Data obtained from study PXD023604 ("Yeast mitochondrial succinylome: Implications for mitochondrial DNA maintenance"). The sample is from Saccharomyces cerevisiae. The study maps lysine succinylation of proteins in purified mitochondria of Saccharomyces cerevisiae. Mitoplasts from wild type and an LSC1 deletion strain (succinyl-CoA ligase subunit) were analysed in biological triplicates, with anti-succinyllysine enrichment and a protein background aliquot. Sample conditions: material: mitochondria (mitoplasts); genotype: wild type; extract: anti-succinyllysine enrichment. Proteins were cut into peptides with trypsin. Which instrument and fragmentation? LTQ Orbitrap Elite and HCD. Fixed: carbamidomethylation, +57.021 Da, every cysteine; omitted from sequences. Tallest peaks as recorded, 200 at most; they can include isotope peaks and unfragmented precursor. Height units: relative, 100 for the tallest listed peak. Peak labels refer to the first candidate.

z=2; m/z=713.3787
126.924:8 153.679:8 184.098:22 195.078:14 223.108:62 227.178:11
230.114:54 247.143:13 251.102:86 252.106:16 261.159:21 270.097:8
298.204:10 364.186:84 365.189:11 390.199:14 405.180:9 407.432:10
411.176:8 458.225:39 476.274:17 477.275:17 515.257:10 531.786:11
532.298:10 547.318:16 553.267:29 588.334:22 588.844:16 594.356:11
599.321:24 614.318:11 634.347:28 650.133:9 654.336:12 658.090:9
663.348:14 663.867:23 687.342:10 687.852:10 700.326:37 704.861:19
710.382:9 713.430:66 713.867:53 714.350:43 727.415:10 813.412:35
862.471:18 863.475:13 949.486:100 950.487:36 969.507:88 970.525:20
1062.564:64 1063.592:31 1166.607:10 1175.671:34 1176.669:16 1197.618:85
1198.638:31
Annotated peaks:
y4	476.274
y5 +A	547.318
y6 +S	634.347
y7 +K(succ)	862.471
y8 +S	949.486
y9 +L	1062.564
y9++	531.786
y10 +L	1175.671
y10++	588.334
b2 +SY	251.102
b3 +L	364.186
b4 +L	477.275
a2	223.108
p-NH3++	704.861
internal LL	227.178
b2 isotope	252.106
b3 isotope	365.189
y7 isotope	863.475
y8 isotope	950.487
y10 isotope	1176.669
Candidate sequences:
#1 SYLLSK(succ)SATVEK	99%
Mods: succinylation on K6 | Elemental formula: C63H104N14O23 | Precursor mass error: +2.1 ppm | Intensity explained: 42% | Backbone bonds with an ion: 7 of 11 | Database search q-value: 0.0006 | From protein: Glycerol-3-phosphate dehydrogenase, mitochondrial (GUT2, P32191) | Position in protein: 190-201 | Organism: Saccharomyces cerevisiae | Stretches of unproven order: S1-Y2, T9-K12